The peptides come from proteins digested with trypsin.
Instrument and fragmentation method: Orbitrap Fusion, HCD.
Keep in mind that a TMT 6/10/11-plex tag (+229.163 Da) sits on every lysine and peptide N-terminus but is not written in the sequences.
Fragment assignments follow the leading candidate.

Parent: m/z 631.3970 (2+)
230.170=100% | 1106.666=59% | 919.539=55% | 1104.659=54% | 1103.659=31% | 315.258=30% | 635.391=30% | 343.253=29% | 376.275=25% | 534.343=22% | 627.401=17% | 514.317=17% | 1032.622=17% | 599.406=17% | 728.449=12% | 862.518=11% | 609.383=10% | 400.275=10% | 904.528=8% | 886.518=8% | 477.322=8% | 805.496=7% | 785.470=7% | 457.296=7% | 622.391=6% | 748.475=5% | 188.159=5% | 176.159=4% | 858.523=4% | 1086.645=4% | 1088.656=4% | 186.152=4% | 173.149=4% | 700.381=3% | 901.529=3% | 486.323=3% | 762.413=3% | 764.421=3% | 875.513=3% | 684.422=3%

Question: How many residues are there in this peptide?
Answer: 9 residues in total.

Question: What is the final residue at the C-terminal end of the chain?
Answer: It is lysine (K).

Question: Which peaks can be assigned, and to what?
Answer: 376.275: y1 +K | 477.322: y2 +T | 534.343: y3 +G | 635.391: y4 +T | 748.475: y5 +I | 805.496: y6 +G | 862.518: y7 +G | 919.539: y8 +G | 343.253: b1 +I | 400.275: b2 +G | 457.296: b3 +G | 514.317: b4 +G | 627.401: b5 +I | 728.449: b6 +T | 785.470: b7 +G | 886.518: b8 +T | 901.529: y8-H2O | 315.258: a1 | 486.323: a4 | 599.406: a5 | 858.523: a8 | 622.391: prec-H2O(2+) | 230.170: tag ion

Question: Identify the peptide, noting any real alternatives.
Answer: IGGGITGTK
Posterior probability: 99%